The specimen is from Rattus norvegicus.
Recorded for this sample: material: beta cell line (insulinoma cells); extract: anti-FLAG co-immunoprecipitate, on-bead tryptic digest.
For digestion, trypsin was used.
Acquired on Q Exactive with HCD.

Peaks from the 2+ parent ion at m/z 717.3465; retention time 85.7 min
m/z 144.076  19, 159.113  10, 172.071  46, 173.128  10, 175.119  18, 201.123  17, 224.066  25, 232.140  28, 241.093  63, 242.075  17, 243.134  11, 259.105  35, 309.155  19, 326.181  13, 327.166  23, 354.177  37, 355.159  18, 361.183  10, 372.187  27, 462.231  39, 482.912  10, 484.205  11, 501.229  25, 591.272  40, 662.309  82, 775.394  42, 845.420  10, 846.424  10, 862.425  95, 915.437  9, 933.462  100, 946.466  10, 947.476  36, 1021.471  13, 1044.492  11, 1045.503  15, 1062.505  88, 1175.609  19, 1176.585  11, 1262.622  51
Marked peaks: 175.119 y1, 232.140 y2, 361.183 y3, 462.231 y4, 591.272 y5, 662.309 y6, 775.394 y7, 862.425 y8, 933.462 y9, 1062.505 y10, 1262.622 y12, 172.071 b1, 259.105 b2, 372.187 b3, 501.229 b4, 1044.492 y10-H2O, 241.093 b2-H2O, 242.075 b2-NH3, 354.177 b3-H2O, 355.159 b3-NH3, 484.205 b4-NH3, 144.076 a1, 173.128 internal-SL-CO, 201.123 internal-SL, 243.134 internal-LE
Assignment: (carb)-QSLEASLAETEGR (confidence 0.85); anything else (confidence 0.15)
Formula: C57H96N18O25; Calculated mass: 1432.6794 Da; Intensity explained: 80%; Bond coverage: 12 of 12; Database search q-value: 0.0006; Residues whose order the peaks leave open: none